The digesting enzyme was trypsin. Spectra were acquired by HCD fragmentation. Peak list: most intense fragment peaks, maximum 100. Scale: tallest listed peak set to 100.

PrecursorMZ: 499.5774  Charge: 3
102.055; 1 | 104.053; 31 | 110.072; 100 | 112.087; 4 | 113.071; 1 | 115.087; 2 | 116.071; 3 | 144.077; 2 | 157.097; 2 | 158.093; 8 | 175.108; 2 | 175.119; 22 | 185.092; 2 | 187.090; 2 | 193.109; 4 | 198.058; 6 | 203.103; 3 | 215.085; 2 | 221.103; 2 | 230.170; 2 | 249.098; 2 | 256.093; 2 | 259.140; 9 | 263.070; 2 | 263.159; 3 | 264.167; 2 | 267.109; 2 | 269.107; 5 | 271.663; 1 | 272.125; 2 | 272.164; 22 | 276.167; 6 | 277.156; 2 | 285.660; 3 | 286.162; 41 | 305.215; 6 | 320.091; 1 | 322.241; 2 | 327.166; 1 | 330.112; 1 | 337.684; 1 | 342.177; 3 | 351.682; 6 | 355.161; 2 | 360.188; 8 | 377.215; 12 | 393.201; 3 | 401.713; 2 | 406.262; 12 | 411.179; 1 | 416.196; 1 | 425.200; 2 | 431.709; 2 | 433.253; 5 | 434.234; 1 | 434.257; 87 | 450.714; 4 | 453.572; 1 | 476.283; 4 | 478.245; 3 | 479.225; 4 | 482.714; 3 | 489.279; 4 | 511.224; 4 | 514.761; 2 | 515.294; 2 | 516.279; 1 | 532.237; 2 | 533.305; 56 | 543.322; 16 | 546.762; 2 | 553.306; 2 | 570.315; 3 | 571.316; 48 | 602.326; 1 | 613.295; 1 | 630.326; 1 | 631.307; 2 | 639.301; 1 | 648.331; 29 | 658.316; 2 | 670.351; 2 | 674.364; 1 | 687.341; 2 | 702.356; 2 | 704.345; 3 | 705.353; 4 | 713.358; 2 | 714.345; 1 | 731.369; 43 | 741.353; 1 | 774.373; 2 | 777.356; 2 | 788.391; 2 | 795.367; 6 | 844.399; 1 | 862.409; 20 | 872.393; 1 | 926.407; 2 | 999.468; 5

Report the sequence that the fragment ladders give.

For precursor m/z 499.5774 and charge 3+: neutral mass 1495.710 Da.

Starting from water plus a proton (19.018), the y series reads from the C-terminus:
y1 175.119: +156.101 = R
y2 276.167: +101.048 = T
y3 377.215: +101.048 = T
y4 476.283: +99.068 = V
y5 533.305: +57.022 = G
y6 648.331: +115.026 = D
y7 795.367: +147.036 = M(+15.99)
y8 926.407: +131.040 = M
From the final y ion to the whole peptide (MH+): 570.31 = possibly E + H, after taking off the terminal +304.21

From a start of one proton (1.007), the b ions read from the N-terminal end:
b1 434.257: +433.250 = E with the terminal +304.21
b2 571.316: +137.059 = H
b3 702.356: +131.040 = M

The sequence assigned to this spectrum is (+304.21)-EHMM(+15.99)DGVTTR, and its computed mass is 1495.708 Da.

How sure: firm
Annotated peaks: 102.06 imm(E), 104.05 imm(M), 110.07 imm(H), 112.09 imm(R-NH3), 157.10 int(GV), 158.09 y1-NH3, 175.11 int(TT-CO), 175.12 y1, 185.09 int(TT-H2O), 203.10 int(TT), 259.14 y2-NH3, 263.07 int(M(+15.99)D), 269.11 int(HM), 272.13 int(DGV), 276.17 y2, 277.16 b2-H2O(2+), 286.16 b2(2+), 305.22 cleaved tag, 320.09 int(M(+15.99)DG), 351.68 b3(2+), 355.16 y9(3+), 360.19 y3-NH3, 377.22 y3, 406.26 a1, 416.20 b4-H2O(2+), 425.20 b4(2+), 434.26 b1, 476.28 y4, 478.25 precursor-CH4SO(3+), 482.71 b5(2+), 511.22 b6(2+), 515.29 y5-H2O, 516.28 y5-NH3, 532.24 y9(2+), 533.31 y5, 543.32 a2, 553.31 b2-H2O, 571.32 b2, 630.33 y6-H2O, 631.31 y6-NH3, 648.33 y6, 674.36 a3, 702.36 b3, 731.37 y7-CH4SO, 777.36 y7-H2O, 795.37 y7, 862.41 y8-CH4SO, 926.41 y8, 999.47 y9-CH4SO